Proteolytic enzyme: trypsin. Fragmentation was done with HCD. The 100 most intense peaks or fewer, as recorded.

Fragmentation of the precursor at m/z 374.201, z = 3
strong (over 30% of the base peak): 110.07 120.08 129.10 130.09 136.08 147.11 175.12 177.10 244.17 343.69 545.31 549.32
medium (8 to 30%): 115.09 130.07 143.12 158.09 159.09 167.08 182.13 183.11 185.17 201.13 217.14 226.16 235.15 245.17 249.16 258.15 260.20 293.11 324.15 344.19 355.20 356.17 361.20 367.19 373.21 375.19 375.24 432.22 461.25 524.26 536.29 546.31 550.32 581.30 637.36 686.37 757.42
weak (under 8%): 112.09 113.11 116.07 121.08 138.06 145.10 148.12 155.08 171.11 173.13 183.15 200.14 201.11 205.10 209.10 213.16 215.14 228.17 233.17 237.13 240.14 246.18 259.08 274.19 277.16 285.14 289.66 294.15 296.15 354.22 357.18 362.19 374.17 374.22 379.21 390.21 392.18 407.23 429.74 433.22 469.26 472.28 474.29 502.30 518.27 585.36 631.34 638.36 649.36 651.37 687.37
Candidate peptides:
  VYTAHGGIFR: 99%
Formula: C52H77N15O13 | Cleavages seen: 5 of 9 | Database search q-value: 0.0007 | Observed mass: 1119.581 Da | Order not fixed by the main ion series: V1-Y2, G6-F9
Peak assignments: immonium H 110.07, immonium R-NH3 112.09, immonium F 120.08, immonium F M+1 121.08, immonium Y 136.08, y(1)-NH3 158.09, y(1) 175.12, a(2) 235.15, y(6)^2 343.69, y(6)^2 M+1 344.19, y(7)^2 379.21, y(8)^2 429.74, y(5) 549.32, y(5) M+1 550.32, y(6) 686.37, y(6) M+1 687.37, y(7) 757.42